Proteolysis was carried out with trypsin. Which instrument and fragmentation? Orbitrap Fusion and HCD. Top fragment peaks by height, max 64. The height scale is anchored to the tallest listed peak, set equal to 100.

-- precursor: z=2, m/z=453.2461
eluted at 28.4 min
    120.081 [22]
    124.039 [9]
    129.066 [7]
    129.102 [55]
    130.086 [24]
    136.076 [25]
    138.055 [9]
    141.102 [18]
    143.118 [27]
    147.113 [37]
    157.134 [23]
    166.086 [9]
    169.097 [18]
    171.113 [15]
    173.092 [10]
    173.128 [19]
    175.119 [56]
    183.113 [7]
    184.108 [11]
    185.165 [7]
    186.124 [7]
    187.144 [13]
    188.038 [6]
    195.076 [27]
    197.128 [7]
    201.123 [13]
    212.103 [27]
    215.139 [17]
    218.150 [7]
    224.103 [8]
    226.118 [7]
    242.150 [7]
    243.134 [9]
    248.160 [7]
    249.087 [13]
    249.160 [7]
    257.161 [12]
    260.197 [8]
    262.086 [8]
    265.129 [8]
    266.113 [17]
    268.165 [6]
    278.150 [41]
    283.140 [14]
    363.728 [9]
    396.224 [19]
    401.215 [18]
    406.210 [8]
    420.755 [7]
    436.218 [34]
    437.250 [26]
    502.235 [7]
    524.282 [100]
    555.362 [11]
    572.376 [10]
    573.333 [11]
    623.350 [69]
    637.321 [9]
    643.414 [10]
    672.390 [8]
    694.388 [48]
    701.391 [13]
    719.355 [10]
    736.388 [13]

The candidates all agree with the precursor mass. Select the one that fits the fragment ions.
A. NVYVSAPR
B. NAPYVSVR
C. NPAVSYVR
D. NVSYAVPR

NPAVSYVR, listed as C. Matches among the b and y ions: 2 for A, 4 for B, 8 for C and 2 for D.

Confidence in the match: confident
Annotation: y4 (524.282), y5 (623.350), y1 (175.119), y6 (694.388), internal AV-CO (143.118), b2 (212.103), b2-NH3 (195.076), y3 (437.250), Y immonium (136.076), y7^2 (396.224), internal PA (169.097), internal PA-CO (141.102), b3-NH3 (266.113), internal AV (171.113), b3 (283.140), y2-NH3 (257.161), a2 (184.108), b3-H2O (265.129), internal PAV (268.165)